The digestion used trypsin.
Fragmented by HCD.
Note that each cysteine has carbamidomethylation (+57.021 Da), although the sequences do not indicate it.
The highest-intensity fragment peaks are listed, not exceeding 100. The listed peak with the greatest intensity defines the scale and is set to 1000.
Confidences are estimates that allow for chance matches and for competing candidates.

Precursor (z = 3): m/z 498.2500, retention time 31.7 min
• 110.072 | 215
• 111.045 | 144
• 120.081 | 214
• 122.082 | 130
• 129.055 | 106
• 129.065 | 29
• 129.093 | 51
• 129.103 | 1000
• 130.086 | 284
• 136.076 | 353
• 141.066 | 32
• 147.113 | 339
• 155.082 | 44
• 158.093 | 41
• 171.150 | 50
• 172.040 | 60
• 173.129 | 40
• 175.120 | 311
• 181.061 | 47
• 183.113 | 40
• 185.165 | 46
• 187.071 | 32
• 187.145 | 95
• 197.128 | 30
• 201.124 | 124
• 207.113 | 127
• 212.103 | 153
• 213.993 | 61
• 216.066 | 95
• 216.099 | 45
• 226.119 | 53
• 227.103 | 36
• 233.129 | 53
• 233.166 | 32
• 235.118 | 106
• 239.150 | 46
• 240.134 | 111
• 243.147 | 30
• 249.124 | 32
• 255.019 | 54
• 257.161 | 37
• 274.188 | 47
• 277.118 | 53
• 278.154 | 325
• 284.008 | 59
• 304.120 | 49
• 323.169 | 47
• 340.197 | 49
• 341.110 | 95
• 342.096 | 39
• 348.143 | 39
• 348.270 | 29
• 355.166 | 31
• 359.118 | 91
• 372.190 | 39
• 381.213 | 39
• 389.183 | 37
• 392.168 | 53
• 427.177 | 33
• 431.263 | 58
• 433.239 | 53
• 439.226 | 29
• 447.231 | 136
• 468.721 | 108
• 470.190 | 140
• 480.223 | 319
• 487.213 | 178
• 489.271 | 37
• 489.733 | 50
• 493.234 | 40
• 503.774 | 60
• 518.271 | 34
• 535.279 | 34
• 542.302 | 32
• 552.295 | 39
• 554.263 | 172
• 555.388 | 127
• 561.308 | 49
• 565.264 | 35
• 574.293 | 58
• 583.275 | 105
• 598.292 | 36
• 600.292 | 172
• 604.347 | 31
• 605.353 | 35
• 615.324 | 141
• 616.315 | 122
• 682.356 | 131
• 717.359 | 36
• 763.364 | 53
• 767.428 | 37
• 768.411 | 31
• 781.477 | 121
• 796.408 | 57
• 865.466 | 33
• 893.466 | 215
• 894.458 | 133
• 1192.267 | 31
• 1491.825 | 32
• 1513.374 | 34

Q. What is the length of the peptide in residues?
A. 12 amino acid residues.

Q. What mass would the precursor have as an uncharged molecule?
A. Taking the proton mass 1.00728 off the m/z and then multiplying by 3 gives 1491.728 Da.

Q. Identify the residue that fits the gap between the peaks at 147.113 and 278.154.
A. The gap equals 131.041 and corresponds to methionine (M), which has a residue mass of 131.040.

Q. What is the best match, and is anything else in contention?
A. KQN[+0.9840]DIPNKFEMK (fairly confident)

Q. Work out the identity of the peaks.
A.
  120.081 immonium F
  129.103 y1-H2O
  130.086 y1-NH3
  147.113 y1
  239.150 b2-H2O
  240.134 b2-NH3
  257.161 b2
  278.154 y2
  340.197 int. PNK
  355.166 b3-NH3
  359.118 int. QN[+0.9840]D
  372.190 b3
  389.183 y3-H2O
  447.231 y7^2
  470.190 b4-NH3
  487.213 b4
  503.774 y8^2
  535.279 b9-NH3^2
  554.263 y4
  583.275 b5-NH3
  600.292 b5
  682.356 y5
  796.408 y6
  893.466 y7

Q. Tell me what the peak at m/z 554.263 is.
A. The peak at m/z 554.263 comes from y4, that is, the last 4 residues (FEMK), charge 1+.